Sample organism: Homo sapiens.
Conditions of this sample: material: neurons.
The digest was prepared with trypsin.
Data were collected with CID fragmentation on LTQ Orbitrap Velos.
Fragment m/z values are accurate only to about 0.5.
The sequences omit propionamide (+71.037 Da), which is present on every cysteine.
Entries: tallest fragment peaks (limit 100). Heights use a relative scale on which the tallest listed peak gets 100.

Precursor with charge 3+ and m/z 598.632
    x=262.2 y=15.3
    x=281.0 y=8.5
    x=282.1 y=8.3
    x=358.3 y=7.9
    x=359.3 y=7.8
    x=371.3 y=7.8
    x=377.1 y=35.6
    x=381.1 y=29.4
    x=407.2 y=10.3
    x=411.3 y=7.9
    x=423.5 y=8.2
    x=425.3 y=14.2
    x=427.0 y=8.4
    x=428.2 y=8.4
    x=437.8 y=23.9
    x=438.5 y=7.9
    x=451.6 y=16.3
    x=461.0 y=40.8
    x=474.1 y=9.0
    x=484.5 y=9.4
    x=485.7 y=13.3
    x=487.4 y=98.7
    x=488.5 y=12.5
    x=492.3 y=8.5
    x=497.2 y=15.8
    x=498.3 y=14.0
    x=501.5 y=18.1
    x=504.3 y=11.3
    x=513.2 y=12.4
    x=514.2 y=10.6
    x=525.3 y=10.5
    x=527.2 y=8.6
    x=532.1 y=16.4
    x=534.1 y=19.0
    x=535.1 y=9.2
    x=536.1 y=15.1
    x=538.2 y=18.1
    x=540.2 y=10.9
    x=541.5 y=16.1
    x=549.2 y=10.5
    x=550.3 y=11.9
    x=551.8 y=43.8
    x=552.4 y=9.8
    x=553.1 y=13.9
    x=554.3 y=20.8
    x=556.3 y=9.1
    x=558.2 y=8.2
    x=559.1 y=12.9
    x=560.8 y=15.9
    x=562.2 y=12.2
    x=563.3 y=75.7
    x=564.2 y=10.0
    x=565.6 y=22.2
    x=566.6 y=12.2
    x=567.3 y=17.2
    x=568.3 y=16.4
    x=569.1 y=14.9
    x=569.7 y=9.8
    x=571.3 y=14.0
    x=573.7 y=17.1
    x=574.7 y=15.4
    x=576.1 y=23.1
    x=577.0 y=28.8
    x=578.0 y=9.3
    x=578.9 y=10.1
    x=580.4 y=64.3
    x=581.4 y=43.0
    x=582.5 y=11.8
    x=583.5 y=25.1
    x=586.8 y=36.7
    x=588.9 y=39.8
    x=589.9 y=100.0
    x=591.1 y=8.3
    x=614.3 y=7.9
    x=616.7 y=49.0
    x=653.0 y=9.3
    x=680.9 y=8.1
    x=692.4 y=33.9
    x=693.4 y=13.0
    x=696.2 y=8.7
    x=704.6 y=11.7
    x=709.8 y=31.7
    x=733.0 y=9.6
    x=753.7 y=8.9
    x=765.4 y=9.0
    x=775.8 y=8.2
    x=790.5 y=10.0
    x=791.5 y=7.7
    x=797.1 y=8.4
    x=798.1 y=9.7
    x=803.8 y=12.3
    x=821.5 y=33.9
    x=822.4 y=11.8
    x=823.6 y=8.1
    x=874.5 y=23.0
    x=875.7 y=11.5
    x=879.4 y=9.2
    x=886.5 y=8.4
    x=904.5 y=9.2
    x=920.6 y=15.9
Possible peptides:
  RPPESPPIVEEWN(+0.98)SR (98%)
Molecular formula: C79H120N22O26
Intensity explained: 33%
Observed mass: 1792.874 Da
Order not fixed by the main ion series: R1-S5, P6-I8, S14-R15
Ions assigned: 487.4 b9(2+), 563.3 y4, 616.7 b11(2+), 551.8 b10(2+), 461.0 y7(2+), 377.1 y3, 821.5 y6, 692.4 y5, 709.8 b12(2+), 437.8 b8(2+), 874.5 b8, 567.3 b5, 920.6 y7, 262.2 y2, 693.4 y5+i, 550.3 b5-NH3, 822.4 y6+i, 564.2 y4+i, 614.3 y10(2+), 411.3 y6(2+)